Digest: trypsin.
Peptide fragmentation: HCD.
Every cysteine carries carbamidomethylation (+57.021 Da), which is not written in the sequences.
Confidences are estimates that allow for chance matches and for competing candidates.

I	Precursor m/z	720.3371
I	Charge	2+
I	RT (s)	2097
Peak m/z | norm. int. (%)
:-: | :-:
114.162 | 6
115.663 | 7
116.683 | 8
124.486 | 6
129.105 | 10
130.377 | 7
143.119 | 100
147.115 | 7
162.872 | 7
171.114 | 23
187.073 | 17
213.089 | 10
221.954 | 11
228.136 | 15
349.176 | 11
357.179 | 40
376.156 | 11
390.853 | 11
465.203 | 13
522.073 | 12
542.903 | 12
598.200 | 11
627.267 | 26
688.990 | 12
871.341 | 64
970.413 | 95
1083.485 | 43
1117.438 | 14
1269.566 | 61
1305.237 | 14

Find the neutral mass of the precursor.
That works out to 1438.660 Da: (m/z − 1.00728) × 2.

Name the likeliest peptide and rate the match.
AVGEIVQ[Deamidated]DYDSDK
Est. probability: 99%
Competing matches: n/a

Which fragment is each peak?
y1-H2O+ 129.105
a2+ 143.119
y1+ 147.115
b2+ 171.114
internal GE 187.073
b3+ 228.136
y3+ 349.176
b4+ 357.179
y5+ 627.267
y7+ 871.341
y8+ 970.413
y9+ 1083.485
y11+ 1269.566

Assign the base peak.
The ion a2+ gives the peak at m/z 143.119; it corresponds to the first 2 residues (AV), charge 1+, minus CO.